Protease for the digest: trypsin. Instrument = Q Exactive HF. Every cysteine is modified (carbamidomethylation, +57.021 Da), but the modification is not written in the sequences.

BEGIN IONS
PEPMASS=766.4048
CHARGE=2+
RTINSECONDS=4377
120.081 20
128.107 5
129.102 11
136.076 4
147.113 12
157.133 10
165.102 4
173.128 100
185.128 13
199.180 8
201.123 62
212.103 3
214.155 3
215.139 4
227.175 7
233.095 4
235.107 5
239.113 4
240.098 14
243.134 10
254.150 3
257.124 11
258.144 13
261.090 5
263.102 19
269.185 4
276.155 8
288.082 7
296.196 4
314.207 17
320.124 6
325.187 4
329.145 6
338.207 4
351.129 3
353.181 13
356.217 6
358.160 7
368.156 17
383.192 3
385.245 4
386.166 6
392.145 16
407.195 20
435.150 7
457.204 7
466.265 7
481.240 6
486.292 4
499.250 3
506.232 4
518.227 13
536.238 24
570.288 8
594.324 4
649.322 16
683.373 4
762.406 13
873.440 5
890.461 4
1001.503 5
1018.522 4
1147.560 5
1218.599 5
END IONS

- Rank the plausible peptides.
  SILAEQQLIEMEK
Assignment confidence: 0.99

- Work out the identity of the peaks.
  a2 at 173.128, b2 at 201.123, y4 at 536.238, y3 at 407.195, b3 at 314.207, EQQ-H2O internal at 368.156, y5 at 649.322, y4-H2O at 518.227, y6 at 762.406, y2-H2O at 258.144, LA internal at 185.128, y1 at 147.113, y1-H2O at 129.102, QQ internal at 257.124, IE internal at 243.134, LA-CO internal at 157.133, IL-CO internal at 199.180, y2 at 276.155, IL internal at 227.175, AEQQ internal at 457.204, EQQ internal at 386.166, AEQ internal at 329.145, LIE internal at 356.217, y8-NH3 at 1001.503, y10 at 1218.599, EM internal at 261.090, y7-NH3 at 873.440, y9 at 1147.560, IE-CO internal at 215.139, y8 at 1018.522, LIE-H2O internal at 338.207, b3-H2O at 296.196, b4 at 385.245, EM-CO internal at 233.095, y7 at 890.461, EQQL internal at 499.250

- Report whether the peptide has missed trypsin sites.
  Missed cleavages: none.

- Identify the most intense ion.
  Peak m/z 173.128 -> a2: the first 2 residues (SI), charge 1+, minus CO.

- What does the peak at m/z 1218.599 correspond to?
  It is y10 at m/z 1218.599: the last 10 residues (AEQQLIEMEK), charge 1+.

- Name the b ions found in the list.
  b2, b3 and b4.